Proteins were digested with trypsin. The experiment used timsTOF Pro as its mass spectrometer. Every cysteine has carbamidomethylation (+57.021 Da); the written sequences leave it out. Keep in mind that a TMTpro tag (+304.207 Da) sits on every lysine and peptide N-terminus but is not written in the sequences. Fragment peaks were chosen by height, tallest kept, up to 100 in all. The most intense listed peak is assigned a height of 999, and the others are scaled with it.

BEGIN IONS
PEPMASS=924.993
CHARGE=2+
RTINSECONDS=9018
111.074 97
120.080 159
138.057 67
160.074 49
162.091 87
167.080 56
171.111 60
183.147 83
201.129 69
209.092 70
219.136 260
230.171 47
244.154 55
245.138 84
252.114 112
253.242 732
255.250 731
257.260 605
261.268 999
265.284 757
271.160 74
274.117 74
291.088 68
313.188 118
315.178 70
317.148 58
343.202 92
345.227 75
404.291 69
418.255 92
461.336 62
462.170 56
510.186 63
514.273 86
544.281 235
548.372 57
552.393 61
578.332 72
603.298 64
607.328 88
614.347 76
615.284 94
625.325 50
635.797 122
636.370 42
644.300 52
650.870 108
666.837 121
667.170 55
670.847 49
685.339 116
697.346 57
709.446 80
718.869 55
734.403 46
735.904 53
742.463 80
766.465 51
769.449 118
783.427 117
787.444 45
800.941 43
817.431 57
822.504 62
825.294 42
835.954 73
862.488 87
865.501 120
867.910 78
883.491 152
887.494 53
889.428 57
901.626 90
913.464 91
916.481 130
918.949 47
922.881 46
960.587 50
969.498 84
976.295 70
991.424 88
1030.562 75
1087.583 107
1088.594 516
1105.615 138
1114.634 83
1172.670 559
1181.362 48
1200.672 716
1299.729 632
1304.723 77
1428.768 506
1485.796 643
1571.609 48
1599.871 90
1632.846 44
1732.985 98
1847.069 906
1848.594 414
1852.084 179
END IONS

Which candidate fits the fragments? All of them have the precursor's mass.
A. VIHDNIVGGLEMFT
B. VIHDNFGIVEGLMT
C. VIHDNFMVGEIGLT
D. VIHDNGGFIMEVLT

B

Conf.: confident, 98%
Ions assigned: 120.080: imm(F), 734.403: b11-H2O 2+, 769.449: b4, 883.491: b5, 916.481: precursor-NH3 2+, 1030.562: b6, 1087.583: b7, 1172.670: a8, 1200.672: b8, 1299.729: b9, 1428.768: b10, 1485.796: b11